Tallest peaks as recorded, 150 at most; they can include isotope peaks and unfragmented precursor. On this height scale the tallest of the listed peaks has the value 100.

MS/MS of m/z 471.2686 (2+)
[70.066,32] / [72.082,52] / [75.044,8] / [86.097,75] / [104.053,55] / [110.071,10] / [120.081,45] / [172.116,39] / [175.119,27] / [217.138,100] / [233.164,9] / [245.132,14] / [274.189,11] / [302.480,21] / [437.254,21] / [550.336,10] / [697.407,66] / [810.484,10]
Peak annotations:
72.082	Imm-V
86.097	Imm-L/I
104.053	Imm-M
120.081	Imm-F
175.119	y1
217.138	a2
245.132	b2
274.189	y2
437.254	y3
550.336	y4
697.407	y5
810.484	y6
Match: MLFLYVR
Confidence: 99%
Could also be: none
Mods: none
Formula: C46H72N10O9S
Explained intensity: 80%
Backbone bonds with an ion: 6 of 6
Neutral mass: 940.523 Da

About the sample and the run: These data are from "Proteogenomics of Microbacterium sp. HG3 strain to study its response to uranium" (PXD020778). Sample from Microbacterium sp. Sample details: strain: HG3. Peptides were generated by digestion with trypsin. Instrument: Q Exactive HF.